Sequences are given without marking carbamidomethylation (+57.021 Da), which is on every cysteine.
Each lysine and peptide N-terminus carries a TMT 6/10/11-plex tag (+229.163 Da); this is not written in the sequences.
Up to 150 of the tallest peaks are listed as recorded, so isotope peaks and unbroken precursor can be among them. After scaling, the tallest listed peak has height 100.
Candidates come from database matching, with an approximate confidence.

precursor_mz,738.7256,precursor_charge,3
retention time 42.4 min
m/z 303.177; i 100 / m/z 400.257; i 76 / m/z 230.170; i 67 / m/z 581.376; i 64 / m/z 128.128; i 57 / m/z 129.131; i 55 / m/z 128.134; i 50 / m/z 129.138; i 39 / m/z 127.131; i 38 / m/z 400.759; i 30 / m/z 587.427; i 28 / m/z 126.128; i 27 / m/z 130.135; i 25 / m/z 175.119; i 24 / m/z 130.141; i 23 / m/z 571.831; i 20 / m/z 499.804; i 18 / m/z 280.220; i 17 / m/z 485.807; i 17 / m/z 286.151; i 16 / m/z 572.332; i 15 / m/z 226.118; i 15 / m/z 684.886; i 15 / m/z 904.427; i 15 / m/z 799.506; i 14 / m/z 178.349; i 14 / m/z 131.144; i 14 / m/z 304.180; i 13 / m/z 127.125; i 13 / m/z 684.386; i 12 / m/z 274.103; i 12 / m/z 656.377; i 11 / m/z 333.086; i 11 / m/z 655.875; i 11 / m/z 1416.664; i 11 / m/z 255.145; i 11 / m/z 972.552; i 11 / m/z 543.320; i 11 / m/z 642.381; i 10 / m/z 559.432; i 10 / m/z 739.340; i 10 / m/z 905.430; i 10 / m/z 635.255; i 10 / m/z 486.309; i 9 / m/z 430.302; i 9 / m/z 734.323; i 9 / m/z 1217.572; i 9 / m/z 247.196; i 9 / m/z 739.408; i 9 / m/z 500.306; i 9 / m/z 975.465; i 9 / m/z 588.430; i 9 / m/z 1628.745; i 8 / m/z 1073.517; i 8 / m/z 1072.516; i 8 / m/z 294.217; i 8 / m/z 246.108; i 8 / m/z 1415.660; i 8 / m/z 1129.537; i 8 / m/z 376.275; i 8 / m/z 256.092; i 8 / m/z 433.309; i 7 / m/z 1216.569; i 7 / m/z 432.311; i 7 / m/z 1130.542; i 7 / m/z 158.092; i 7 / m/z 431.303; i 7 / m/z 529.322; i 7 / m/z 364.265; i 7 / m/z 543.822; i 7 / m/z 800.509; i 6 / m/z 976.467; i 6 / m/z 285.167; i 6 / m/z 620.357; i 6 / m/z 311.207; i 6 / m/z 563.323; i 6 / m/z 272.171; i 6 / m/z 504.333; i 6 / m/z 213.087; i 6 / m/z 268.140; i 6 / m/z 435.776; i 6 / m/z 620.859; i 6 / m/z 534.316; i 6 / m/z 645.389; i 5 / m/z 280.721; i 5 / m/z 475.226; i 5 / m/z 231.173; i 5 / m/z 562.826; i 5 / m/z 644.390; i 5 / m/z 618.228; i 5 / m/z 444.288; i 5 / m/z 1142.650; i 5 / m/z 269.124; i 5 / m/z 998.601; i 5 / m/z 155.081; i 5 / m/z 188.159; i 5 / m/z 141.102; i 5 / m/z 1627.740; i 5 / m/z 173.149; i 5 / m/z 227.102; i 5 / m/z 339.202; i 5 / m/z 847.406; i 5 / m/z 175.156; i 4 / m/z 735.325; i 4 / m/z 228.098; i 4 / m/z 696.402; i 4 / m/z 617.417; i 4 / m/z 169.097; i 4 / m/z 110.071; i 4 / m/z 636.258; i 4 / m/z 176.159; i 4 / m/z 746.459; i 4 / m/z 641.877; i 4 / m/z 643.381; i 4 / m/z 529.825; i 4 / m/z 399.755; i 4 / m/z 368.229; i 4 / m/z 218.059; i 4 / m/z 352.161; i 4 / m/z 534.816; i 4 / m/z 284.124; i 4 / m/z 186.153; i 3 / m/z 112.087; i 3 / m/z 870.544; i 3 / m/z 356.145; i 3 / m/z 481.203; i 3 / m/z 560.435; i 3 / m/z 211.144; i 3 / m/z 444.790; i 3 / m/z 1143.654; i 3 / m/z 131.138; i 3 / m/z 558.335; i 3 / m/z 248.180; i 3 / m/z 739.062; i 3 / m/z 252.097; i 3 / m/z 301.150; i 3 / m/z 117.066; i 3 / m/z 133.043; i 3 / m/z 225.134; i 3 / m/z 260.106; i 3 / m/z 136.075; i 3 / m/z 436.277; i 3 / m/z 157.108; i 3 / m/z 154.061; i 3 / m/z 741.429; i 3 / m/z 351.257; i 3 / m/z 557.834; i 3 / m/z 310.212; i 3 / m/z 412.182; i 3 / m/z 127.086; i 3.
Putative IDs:
- KPDAQSGPAGLVCGDQR (firm, 99%)
Elemental formula: C87[13C]8H158N26[15N]2O30S
Calculated monoisotopic mass: 2213.1628 Da
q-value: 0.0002
Protein match: DNA-directed RNA polymerase III subunit RPC5 (POLR3E, Q9NVU0)
Residues the ladder does not order: P2-D3, G14-D15
Fragment assignments: 112.09 is R-NH3 immonium, 126.13 is reporter ion, 127.09 is internal GP-CO, 127.13 is reporter ion, 127.13 is reporter ion, 128.13 is reporter ion, 128.13 is reporter ion, 129.13 is reporter ion, 129.14 is reporter ion, 130.14 is reporter ion, 130.14 is reporter ion, 131.14 is reporter ion, 131.14 is reporter ion, 133.04 is C(cam) immonium, 141.10 is internal PA-CO, 155.08 is internal GP, 157.11 is y1-H2O+, 158.09 is y1-NH3+, 169.10 is internal PA, 175.12 is y1+, 213.09 is internal PD, 218.06 is internal CG, 226.12 is internal GPA, 230.17 is intact tag, 231.17 is intact tag 13C, 260.11 is internal VC, 284.12 is internal PDA, 285.17 is y2-H2O+, 286.15 is y2-NH3+, 294.22 is b1++, 303.18 is y2+, 304.18 is y2+ 13C, 333.09 is internal CGD, 339.20 is internal PAGL, 400.26 is b3++, 400.76 is b3++ 13C, 412.18 is internal PDAQ, 435.78 is b4++, 436.28 is b4++ 13C, 475.23 is y4+, 499.80 is b5++, 500.31 is b5++ 13C, 534.32 is b6-H2O++, 534.82 is b6-H2O++ 13C, 543.32 is b6++, 543.82 is b6++ 13C, 559.43 is a1+, 560.44 is a1+ 13C, 562.83 is b7-H2O++, 563.32 is b7-NH3++, 571.83 is b7++, 572.33 is b7++ 13C, 587.43 is b1+, 588.43 is b1+ 13C, 618.23 is y5-NH3+, 620.36 is b8++, 620.86 is b8++ 13C, 635.26 is y5+, 636.26 is y5+ 13C, 655.88 is b9++, 656.38 is b9++ 13C, 684.39 is b10++, 684.89 is b10++ 13C, 734.32 is y6+, 735.33 is y6+ 13C, 799.51 is b3+, 800.51 is b3+ 13C, 847.41 is y7+, 870.54 is b4+, 904.43 is y8+, 905.43 is y8+ 13C, 975.47 is y9+, 976.47 is y9+ 13C, 998.60 is b5+, 1072.52 is y10+, 1073.52 is y10+ 13C, 1129.54 is y11+, 1130.54 is y11+ 13C, 1142.65 is b7+, 1143.65 is b7+ 13C, 1216.57 is y12+, 1217.57 is y12+ 13C, 1415.66 is y14+, 1416.66 is y14+ 13C, 1627.74 is y16+, 1628.75 is y16+ 13C

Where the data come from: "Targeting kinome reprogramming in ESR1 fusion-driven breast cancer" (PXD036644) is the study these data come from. Species listed for the study: Homo sapiens and Mus musculus. The study profiles proteome, phosphoproteome and enriched kinome of estrogen receptor-positive breast cancer patient-derived xenograft tumors, including ESR1 fusion-driven models, to find kinase reprogramming that could be targeted. Tumors were compared in multiplexed TMT experiments with deep fractionation and by targeted kinobead assays. Digestion: trypsin. Tandem mass spectra were obtained on LTQ Orbitrap by means of HCD fragmentation.